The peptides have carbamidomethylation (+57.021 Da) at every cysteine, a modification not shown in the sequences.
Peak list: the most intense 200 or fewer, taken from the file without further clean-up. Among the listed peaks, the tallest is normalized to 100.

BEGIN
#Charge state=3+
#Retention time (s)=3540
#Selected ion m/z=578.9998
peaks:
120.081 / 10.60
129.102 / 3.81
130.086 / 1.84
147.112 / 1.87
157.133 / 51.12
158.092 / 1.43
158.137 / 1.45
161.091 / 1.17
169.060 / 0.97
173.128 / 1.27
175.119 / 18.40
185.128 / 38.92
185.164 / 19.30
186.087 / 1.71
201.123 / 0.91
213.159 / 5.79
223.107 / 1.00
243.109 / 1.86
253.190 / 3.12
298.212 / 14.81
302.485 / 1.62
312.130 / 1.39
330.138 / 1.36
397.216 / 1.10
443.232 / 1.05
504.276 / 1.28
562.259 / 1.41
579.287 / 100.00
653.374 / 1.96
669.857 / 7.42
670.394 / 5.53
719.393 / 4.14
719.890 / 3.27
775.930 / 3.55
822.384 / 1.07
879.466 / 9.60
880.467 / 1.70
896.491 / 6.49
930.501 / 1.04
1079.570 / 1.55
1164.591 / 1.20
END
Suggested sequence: AILVGGQSLPEPLRER
Match confidence: 90%
Mods: none | Error: -0.7 ppm | Explained intensity: 60% | Backbone bonds with an ion: 6 of 15 | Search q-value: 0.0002 | Precursor neutral mass: 1733.978 Da | Order not fixed by the main ion series: A1-I2, G5-L9, P10-E11, P12-E15
Peak assignments:
y1 +R 175.12
y5 670.39
y7 +PE 896.49
y12++ 669.86
y13++ +V 719.39
y14++ +L 775.93
b2 +AI 185.13
b3 +L 298.21
y1-NH3 158.09
y3-NH3 443.23
y5-NH3 653.37
y7-NH3 879.47
a2 157.13
int SL-CO 173.13
int LV-CO 185.16
int GQ 186.09
int SL 201.12
int LV 213.16
int GGQ 243.11
int GGQS 330.14
a2 M+1 158.14
y13++ M+1 719.89
y7-NH3 M+1 880.47

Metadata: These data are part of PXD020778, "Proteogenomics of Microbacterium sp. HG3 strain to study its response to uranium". The biological material was derived from Microbacterium sp. Sample details: strain: HG3. Protein cleavage by trypsin. Mass spectrometer: Q Exactive HF.